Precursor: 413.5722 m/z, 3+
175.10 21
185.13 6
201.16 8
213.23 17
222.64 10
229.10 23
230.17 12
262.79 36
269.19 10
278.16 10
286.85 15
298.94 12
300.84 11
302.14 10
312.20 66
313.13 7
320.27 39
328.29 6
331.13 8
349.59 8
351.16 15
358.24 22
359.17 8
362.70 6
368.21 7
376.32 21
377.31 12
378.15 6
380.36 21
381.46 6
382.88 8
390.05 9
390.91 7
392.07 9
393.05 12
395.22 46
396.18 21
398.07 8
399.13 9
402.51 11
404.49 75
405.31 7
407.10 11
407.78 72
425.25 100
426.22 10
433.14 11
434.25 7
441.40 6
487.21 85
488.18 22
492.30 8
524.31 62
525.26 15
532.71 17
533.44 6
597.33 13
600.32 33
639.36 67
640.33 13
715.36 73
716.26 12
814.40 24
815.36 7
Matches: {"(+229.16)-EQIDVIHR": "99%"}
Precursor error: -2.7 ppm
Bonds covered: 6 of 7
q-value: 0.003
Taxon: Rattus norvegicus
Neutral mass: 1237.695 Da
Order not fixed by the main ion series: E1-Q2
Peak identities:
  175.10 y1
  213.23 y3^2+
  262.79 y4^2+
  312.20 y2
  320.27 y5^2+
  331.13 a1
  358.24 b4^2+
  425.25 y3
  426.22 y3 13C
  487.21 b2
  488.18 b2 13C
  524.31 y4
  525.26 y4 13C
  532.71 b7^2+
  600.32 b3
  639.36 y5
  640.33 y5 13C
  715.36 b4
  716.26 b4 13C
  814.40 b5
  815.36 b5 13C

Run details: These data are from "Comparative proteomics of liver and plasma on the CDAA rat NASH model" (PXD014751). Species of origin: Rattus norvegicus. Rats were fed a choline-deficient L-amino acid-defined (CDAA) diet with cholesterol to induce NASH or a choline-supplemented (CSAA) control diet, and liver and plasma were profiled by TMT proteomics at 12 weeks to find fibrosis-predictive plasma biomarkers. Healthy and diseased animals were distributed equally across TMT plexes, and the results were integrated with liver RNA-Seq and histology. Sample details: strain: Han Wistar (RjHan:WI); time: 12 weeks on diet; diet: CDAA and CSAA animals mixed in one TMT plex. Cleaved with trypsin. The peptide ions were fragmented by CID; the mass spectrometer was Orbitrap Fusion Lumos. Expect fragment mass errors of up to 0.5 m/z.